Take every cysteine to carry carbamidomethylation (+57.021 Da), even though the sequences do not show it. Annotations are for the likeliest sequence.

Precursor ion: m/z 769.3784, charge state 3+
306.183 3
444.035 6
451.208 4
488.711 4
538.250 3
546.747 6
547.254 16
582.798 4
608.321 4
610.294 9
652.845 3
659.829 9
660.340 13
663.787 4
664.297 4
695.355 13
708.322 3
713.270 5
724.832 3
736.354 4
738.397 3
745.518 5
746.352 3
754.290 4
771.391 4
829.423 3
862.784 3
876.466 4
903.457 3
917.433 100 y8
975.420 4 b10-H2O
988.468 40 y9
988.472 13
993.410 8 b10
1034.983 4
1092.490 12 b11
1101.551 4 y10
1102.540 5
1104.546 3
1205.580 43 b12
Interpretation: TNFNASGATEVLLAPNDSEVTR (0.60)

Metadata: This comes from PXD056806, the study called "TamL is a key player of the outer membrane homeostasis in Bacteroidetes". Species of origin: Flavobacterium johnsoniae. Recorded for this sample: medium: CYE medium. Digestion was done with trypsin. MS used: timsTOF Pro.